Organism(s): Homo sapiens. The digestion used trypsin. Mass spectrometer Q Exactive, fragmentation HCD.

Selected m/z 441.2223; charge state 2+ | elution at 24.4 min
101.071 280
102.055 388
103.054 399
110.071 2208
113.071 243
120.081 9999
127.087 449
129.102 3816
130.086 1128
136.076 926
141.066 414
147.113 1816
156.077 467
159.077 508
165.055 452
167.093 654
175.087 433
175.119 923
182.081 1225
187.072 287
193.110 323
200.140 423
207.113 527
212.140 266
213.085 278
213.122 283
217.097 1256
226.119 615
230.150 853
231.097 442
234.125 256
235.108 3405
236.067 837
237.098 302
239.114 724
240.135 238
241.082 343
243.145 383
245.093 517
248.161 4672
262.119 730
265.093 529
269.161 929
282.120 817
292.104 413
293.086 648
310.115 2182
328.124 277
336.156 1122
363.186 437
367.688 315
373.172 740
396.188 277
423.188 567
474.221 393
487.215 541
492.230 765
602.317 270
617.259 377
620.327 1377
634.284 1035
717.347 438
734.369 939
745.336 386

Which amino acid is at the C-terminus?
Lysine, i.e. K.

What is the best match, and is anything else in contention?
FNKEDTK (confidence 99%)

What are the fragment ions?
- imm(F), 120.08
- y2, 248.16
- y1-H2O, 129.10
- y1, 147.11
- y5, 620.33
- y1-NH3, 130.09
- b5, 634.28
- y6, 734.37
- y2-H2O, 230.15
- y4, 492.23
- KED internal, 373.17
- b2, 262.12
- NKED internal, 487.22
- b2-NH3, 245.09
- y6-NH3, 717.35
- y3, 363.19
- y4-H2O, 474.22
- imm(E), 102.06
- NK internal, 243.15
- b5-NH3, 617.26
- y6^2, 367.69
- y5-H2O, 602.32
- a2, 234.13